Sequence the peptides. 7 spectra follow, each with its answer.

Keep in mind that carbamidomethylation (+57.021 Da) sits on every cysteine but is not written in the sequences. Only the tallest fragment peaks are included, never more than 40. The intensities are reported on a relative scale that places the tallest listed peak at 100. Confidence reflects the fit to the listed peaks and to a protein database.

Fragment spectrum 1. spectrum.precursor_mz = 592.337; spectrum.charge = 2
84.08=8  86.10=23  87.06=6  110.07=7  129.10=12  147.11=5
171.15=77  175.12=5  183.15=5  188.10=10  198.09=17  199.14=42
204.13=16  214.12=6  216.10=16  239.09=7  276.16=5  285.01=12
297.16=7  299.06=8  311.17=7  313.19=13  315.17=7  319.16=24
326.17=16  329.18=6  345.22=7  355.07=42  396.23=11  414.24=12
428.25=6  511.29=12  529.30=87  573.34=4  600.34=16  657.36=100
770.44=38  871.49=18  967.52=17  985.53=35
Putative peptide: VVNTLGAPIDGK
Reliability: 99%
Also possible: none
Fragment ions: y1 +K (147.11), y2 +G (204.13), y3 +D (319.16), y5 +PI (529.30), y6 +A (600.34), y7 +G (657.36), y7^2 (329.18), y8 +L (770.44), y9 +T (871.49), y10 +N (985.53), b2 +VV (199.14), b3 +N (313.19), b4 +T (414.24), y1-H2O (129.10), y5-H2O (511.29), y10-H2O (967.52), b4-H2O (396.23), a2 (171.15), NT-CO internal (188.10), NT-H2O internal (198.09), VN internal (214.12), NT internal (216.10), VNT-H2O internal (297.16), VNT internal (315.17), PID internal (326.17), VNTL internal (428.25), immonium K-NH3 (84.08), immonium L/I (86.10), immonium N (87.06)

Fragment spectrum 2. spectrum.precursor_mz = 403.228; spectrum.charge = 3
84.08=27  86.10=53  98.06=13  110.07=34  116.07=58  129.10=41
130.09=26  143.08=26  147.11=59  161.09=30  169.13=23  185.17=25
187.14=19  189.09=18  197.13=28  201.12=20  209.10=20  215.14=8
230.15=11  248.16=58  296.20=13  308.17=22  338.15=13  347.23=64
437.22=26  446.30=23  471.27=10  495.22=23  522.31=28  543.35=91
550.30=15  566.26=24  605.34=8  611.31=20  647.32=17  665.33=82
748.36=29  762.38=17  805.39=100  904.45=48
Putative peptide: VAHELDPVVTK
Reliability: 99%
Also possible: none
Fragment ions: y1 +K (147.11), y2 +T (248.16), y3 +V (347.23), y4 +V (446.30), y5 +P (543.35), b3 +VAH (308.17), b4 +E (437.22), b5 +L (550.30), b6 +D (665.33), b7 +P (762.38), y1-H2O (129.10), y1-NH3 (130.09), y2-H2O (230.15), y2-NH3^2 (116.07), y4-NH3^2 (215.14), b6-H2O (647.32), a5 (522.31), PV-CO internal (169.13), PV internal (197.13), VT internal (201.12), AH internal (209.10), PVV internal (296.20), AHE internal (338.15), HELD internal (495.22), immonium K-NH3 (84.08), immonium L/I (86.10), immonium H (110.07)

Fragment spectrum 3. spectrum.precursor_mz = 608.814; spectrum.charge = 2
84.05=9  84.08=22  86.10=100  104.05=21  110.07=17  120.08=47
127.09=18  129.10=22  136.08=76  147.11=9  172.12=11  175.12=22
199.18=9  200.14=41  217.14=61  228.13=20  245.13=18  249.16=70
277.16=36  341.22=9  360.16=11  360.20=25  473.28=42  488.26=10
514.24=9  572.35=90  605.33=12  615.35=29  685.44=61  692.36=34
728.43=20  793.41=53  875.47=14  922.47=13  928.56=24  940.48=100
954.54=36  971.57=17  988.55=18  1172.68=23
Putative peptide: YLFTSSELTR
Reliability: 99%
Also possible: none
Fragment ions: y1 +R (175.12), y5 (605.33), y6 +S (692.36), y7 +T (793.41), y8 +F (940.48), b2 +YL (277.16), y8-H2O (922.47), a2 (249.16), immonium E-H2O (84.05), immonium L/I (86.10), immonium F (120.08), immonium Y (136.08)

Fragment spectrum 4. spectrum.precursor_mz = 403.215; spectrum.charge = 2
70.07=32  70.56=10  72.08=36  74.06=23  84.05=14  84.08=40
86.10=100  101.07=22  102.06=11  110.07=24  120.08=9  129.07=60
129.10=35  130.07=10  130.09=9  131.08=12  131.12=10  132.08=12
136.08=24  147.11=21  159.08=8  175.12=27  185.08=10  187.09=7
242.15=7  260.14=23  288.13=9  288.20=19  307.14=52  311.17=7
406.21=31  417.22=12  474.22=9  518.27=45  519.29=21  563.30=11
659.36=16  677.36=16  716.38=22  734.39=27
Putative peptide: AGGTLVCK
Reliability: 99%
Also possible: none
Fragment ions: y1 +K (147.11), y2 +C (307.14), y3 +V (406.21), y4 +L (519.29), y6 +GT (677.36), y7 +G (734.39), b2 +AG (129.07), y1-H2O (129.10), y1-NH3 (130.09), y6-H2O (659.36), y7-H2O (716.38), a2 (101.07), GT-CO internal (131.08), GT internal (159.08), immonium V (72.08), immonium T (74.06), immonium K-NH3 (84.08), immonium L/I (86.10)

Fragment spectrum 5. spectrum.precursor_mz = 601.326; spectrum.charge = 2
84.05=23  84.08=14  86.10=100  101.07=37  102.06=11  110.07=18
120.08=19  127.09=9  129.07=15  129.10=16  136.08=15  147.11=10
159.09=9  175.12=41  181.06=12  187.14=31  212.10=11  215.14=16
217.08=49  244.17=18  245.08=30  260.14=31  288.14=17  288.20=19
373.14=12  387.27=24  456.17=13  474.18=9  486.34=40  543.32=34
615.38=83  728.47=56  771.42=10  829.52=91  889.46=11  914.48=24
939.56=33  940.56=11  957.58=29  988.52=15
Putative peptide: DEQTLEVVLR
Reliability: 99%
Also possible: none
Fragment ions: y1 +R (175.12), y2 +L (288.20), y3 +V (387.27), y4 +V (486.34), y5 +E (615.38), y6 +L (728.47), y7 +T (829.52), y8 +Q (957.58), b2 +DE (245.08), b3 +Q (373.14), b4 +T (474.18), y8-H2O (939.56), y8-NH3 (940.56), b4-H2O (456.17), a2 (217.08), TL-CO internal (187.14), TL internal (215.14), immonium E-H2O (84.05), immonium L/I (86.10), immonium Q (101.07), immonium E (102.06)

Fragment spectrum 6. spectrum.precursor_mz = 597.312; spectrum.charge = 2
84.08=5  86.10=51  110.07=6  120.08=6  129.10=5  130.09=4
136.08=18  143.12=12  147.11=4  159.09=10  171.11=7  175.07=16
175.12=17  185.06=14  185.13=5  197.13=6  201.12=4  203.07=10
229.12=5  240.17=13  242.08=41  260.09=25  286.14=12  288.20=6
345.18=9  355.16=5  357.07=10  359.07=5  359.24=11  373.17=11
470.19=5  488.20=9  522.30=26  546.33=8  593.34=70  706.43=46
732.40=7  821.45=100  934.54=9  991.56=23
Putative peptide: DSGLDIAYALR
Reliability: 99%
Also possible: none
Fragment ions: y1 +R (175.12), y2 +L (288.20), y3 +A (359.24), y4 +Y (522.30), y5 +A (593.34), y6 +I (706.43), y7 +D (821.45), y8 +L (934.54), y9 +G (991.56), b2 +DS (203.07), b3 +G (260.09), b4 +L (373.17), b5 +D (488.20), b2-H2O (185.06), b3-H2O (242.08), b4-H2O (355.16), b5-H2O (470.19), a2 (175.07), a4 (345.18), GL-CO internal (143.12), GL internal (171.11), IA internal (185.13), LD-CO internal (201.12), LD internal (229.12), GLD internal (286.14), immonium L/I (86.10), immonium Y (136.08)

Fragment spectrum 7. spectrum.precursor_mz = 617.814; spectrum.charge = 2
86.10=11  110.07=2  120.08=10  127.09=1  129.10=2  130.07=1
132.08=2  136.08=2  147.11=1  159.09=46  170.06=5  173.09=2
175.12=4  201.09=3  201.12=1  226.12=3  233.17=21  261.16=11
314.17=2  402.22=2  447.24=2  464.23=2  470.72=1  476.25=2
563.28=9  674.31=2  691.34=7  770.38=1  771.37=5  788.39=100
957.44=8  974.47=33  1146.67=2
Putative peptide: FIWPQSTAER
Reliability: 99%
Also possible: none
Fragment ions: y1 +R (175.12), y4 +TAE (476.25), y5 +S (563.28), y6 +Q (691.34), y7 +P (788.39), y8 +W (974.47), b2 +FI (261.16), b3 +W (447.24), y6-NH3 (674.31), y7-H2O (770.38), y7-NH3 (771.37), y8-NH3 (957.44), a2 (233.17), TA internal (173.09), AE internal (201.09), PQ internal (226.12), immonium L/I (86.10), immonium F (120.08), immonium W (159.09)

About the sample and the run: Source organism: Enterobacter cloacae. Protein digestion was performed with trypsin. Instrument | Q Exactive Plus. Fragments with a clear isotope pattern were recalculated as singly charged ions.